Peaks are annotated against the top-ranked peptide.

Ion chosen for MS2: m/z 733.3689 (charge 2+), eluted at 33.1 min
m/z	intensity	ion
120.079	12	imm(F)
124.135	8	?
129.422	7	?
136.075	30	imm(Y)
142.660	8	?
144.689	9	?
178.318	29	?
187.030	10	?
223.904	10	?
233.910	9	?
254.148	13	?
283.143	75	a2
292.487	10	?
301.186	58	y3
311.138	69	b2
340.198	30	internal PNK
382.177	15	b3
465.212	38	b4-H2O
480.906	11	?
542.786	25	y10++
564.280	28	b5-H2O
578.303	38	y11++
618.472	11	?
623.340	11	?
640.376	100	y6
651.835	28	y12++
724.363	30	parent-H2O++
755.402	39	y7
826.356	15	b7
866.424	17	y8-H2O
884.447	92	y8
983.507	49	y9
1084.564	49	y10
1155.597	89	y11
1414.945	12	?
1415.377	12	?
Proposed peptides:
* YFATVEDPNKPGK [very high]
Modifications: none; Elemental formula: C67H100N16O21; Precursor error: -1.1 ppm; Matched intensity: 84%; Backbone bonds with an ion: 8 of 12; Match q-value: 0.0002; Order taken from the database: P8-K10, P11-K13

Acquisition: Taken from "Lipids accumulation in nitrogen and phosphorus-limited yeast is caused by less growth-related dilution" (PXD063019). The study covers Yarrowia lipolytica and Rhodotorula toruloides. The sample: strain: IFO0880; material: cells; method: label-free data-dependent acquisition, Orbitrap Fusion Lumos. Proteins were cut into peptides with trypsin. Fragmentation: HCD.